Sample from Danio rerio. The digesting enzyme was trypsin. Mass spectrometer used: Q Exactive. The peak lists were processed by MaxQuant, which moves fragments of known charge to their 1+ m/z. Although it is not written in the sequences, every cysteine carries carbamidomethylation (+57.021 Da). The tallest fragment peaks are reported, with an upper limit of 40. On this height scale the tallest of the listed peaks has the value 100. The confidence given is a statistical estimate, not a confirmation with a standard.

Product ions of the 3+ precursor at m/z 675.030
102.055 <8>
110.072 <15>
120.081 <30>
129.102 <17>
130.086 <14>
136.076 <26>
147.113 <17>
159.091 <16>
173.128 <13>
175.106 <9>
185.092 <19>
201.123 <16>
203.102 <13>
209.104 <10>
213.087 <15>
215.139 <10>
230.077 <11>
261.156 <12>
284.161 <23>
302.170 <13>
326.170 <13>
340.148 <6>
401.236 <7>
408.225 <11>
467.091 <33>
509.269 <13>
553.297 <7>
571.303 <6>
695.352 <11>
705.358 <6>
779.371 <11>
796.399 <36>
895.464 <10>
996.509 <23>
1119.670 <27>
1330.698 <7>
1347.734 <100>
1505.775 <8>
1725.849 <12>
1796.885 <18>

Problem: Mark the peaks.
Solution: y1 147.113 | y2 261.156 | y3 408.225 | y4 509.269 | y5 695.352 | y6 796.399 | y7 895.464 | y8 996.509 | b2 203.102 | b3 302.170 | b4 401.236 | y1-H2O 129.102 | y1-NH3 130.086 | y6-NH3 779.371 | b2-H2O 185.092 | b3-H2O 284.161 | b6-H2O 571.303 | a2 175.106 | int. TV-CO 173.128 | int. TV 201.123 | int. PD 213.087 | int. LT 215.139 | int. PDI 326.170 | imm(F) 120.081 | imm(W) 159.091

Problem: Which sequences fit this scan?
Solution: {"TTVVSTPDILTVTWTFNK": "99%"}

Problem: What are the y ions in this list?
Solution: y1, y2, y3, y4, y5, y6, y7 and y8.

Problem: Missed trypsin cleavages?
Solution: No site was missed.

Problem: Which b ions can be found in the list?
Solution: b2, b3 and b4.